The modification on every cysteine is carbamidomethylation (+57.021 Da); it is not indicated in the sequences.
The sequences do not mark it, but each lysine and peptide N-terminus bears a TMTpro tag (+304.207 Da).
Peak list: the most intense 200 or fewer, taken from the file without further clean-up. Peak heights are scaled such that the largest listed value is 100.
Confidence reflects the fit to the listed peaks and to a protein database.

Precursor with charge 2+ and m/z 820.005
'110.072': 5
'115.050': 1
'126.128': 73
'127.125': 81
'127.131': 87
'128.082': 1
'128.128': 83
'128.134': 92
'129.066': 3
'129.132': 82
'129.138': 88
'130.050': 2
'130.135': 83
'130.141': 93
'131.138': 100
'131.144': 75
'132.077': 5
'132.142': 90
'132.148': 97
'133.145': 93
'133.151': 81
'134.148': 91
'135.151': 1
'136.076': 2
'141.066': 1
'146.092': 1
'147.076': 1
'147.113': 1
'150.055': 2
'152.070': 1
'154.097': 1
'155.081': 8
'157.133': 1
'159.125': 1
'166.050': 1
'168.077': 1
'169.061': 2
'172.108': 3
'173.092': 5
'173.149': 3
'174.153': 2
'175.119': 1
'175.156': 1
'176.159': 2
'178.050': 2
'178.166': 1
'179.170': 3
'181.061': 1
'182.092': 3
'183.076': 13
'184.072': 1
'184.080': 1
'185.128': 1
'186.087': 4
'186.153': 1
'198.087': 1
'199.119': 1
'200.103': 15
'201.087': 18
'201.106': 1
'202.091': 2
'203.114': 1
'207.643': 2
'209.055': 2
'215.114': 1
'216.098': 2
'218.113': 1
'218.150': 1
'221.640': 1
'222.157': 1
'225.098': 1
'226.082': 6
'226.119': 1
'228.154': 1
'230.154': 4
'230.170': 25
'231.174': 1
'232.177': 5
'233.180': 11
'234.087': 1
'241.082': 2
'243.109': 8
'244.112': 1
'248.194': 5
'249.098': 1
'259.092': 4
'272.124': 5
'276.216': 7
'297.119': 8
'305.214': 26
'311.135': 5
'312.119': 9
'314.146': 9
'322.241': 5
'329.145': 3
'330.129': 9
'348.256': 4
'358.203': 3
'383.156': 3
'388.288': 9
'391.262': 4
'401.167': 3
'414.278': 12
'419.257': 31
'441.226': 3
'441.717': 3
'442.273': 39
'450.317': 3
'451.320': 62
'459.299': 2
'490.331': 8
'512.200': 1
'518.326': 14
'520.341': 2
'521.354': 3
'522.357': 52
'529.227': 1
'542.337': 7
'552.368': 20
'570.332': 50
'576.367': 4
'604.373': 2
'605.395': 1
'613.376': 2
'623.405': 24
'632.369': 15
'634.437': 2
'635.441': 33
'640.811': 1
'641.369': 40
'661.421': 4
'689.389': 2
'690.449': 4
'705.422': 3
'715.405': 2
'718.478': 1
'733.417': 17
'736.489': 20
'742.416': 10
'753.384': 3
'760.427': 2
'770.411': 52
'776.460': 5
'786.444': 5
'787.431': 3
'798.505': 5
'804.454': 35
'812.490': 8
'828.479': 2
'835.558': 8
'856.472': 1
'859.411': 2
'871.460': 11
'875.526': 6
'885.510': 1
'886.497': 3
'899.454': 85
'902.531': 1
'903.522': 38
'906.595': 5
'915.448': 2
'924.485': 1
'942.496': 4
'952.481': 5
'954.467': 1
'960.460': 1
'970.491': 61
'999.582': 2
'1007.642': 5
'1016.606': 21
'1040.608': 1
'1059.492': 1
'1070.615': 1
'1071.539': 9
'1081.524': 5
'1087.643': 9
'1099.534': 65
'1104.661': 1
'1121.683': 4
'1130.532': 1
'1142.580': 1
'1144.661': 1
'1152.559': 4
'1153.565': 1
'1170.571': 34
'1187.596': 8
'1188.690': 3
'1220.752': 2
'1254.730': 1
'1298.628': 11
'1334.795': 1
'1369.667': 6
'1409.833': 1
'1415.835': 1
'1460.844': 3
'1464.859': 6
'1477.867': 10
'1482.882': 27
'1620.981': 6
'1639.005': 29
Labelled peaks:
| m/z | ion |
|---|---|
| 451.32 | y1 +K |
| 552.37 | y2 +T |
| 623.41 | y3 +A |
| 736.49 | y4 +I |
| 835.56 | y5 +V |
| 906.60 | y6 +A |
| 1007.64 | y7 +T |
| 1121.68 | y8 +N |
| 1220.75 | y9 +V |
| 419.26 | b1 +N |
| 518.33 | b2 +V |
| 632.37 | b3 +N |
| 733.42 | b4 +T |
| 804.45 | b5 +A |
| 903.52 | b6 +V |
| 1016.61 | b7 +I |
| 1087.64 | b8 +A |
| 1188.69 | b9 +T |
| 605.40 | y3-H2O |
| 718.48 | y4-H2O |
| 1104.66 | y8-NH3 |
| 715.41 | b4-H2O |
| 786.44 | b5-H2O |
| 787.43 | b5-NH3 |
| 885.51 | b6-H2O |
| 886.50 | b6-NH3 |
| 999.58 | b7-NH3 |
| 1070.62 | b8-NH3 |
| 391.26 | a1 |
| 490.33 | a2 |
| 604.37 | a3 |
| 705.42 | a4 |
| 776.46 | a5 |
| 875.53 | a6 |
| 1639.01 | precursor |
| 305.21 | intact tag |
| 126.13 | tag reporter |
| 127.13 | tag reporter |
| 127.13 | tag reporter |
| 128.13 | tag reporter |
| 128.13 | tag reporter |
| 129.13 | tag reporter |
| 129.14 | tag reporter |
| 130.14 | tag reporter |
| 130.14 | tag reporter |
| 131.14 | tag reporter |
| 131.14 | tag reporter |
| 132.14 | tag reporter |
| 132.15 | tag reporter |
| 133.15 | tag reporter |
| 133.15 | tag reporter |
| 134.15 | tag reporter |
| 135.15 | tag reporter |
Candidate: NVNTAVIATK
Confidence in the match: 99%
Next best: none in contention
PTMs: only the fixed ones | Chemical formula: C60[13C]14H129N15[15N]4O21 | Calculated mass: 1637.9962 Da | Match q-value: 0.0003 | Protein match: NEDD8-activating enzyme E1 regulatory subunit (NAE1, A0A9F5IQQ4) | Organism: Python bivittatus | Measured neutral mass: 1637.995 Da | Order not shown by the fragments: none

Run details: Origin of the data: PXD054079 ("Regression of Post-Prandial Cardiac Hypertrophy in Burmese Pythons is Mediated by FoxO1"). The sample originates from Python bivittatus. Sample details: material: heart ventricle tissue; mixed: pooled feeding timepoints (TMT multiplex). Proteins were subjected to digestion with trypsin. Tandem mass spectra were obtained on Q Exactive HF-X. Where isotope peaks gave a fragment's charge, it was converted to its singly charged m/z.